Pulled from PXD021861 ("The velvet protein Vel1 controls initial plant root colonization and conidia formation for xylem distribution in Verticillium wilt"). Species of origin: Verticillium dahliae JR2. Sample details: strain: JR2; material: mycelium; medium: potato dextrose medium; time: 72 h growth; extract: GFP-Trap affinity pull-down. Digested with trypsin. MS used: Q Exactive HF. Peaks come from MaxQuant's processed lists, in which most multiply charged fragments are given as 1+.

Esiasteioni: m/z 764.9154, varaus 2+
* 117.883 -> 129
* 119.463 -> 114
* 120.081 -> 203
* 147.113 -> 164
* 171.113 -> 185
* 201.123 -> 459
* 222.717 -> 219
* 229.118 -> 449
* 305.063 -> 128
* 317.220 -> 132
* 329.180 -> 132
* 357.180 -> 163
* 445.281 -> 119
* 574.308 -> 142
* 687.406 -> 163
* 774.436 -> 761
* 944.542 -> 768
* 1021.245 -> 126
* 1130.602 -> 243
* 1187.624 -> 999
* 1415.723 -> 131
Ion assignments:
* 147.113 = y1
* 317.220 = y3
* 445.281 = y4
* 687.406 = y6
* 774.436 = y7
* 944.542 = y9
* 1130.602 = y11
* 1187.624 = y12
* 1415.723 = y14
* 229.118 = b2
* 201.123 = a2
* 171.113 = int LG
* 357.180 = int LGGE
Proposed sequence: LDLGGEGISLEQAVK
Probability correct: 99%
Molecular formula: C66H113N17O24; Calculated monoisotopic mass: 1527.8144 Da; Explained intensity: 80%; Backbone bonds with an ion: 10 of 14; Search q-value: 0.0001; Taxon: Verticillium dahliae; Neutral mass: 1527.816 Da